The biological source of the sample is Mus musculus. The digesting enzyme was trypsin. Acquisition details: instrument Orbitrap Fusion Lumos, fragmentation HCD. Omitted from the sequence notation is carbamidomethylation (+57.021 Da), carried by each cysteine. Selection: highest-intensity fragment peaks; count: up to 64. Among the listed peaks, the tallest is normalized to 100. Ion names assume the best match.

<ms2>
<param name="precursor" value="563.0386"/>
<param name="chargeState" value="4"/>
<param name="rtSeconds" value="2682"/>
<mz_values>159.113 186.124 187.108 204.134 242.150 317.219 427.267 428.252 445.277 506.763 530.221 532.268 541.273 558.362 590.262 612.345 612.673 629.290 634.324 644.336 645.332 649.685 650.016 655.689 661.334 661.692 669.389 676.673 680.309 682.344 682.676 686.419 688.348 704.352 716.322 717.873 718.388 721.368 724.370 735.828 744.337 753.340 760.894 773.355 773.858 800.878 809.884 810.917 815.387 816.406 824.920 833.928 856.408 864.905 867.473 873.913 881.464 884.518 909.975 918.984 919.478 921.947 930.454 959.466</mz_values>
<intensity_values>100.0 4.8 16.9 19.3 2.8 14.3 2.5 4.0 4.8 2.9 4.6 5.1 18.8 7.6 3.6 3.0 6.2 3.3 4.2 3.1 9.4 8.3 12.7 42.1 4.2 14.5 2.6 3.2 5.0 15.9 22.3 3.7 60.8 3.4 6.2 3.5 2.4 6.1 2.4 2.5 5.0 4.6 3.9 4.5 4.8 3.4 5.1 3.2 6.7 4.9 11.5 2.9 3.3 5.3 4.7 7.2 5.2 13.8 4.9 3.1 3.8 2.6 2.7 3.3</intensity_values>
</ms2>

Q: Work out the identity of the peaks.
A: 204.134 y2; 317.219 y3; 159.113 y3 2+; 445.277 y4; 558.362 y5; 686.419 y6; 884.518 y8; 661.334 y11 2+; 717.873 y12 2+; 824.920 y14 2+; 645.332 y16 3+; 688.348 y17 3+; 721.368 y18 3+; 187.108 b2; 716.322 b6; 815.387 b7; 682.676 b17 3+; 186.124 y2-H2O; 427.267 y4-H2O; 428.252 y4-NH3; 669.389 y6-NH3; 612.345 y11-H3PO4 2+; 816.406 y14-NH3 2+; 634.324 b11-H3PO4 2+; 773.355 b13-H2O 2+; 242.150 internal QL; 530.221 internal EERD; 773.858 b13-H2O 2+ iso1

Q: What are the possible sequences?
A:
1. SVEERDVINRS[Phospho]PTQLQLGK, probability 0.99

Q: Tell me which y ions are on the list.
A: y2, y3, y4, y5, y6, y8, y11, y12, y14, y16, y17 and y18.

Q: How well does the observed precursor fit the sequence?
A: The calculated m/z is 563.0376, so the error is +1.8 ppm.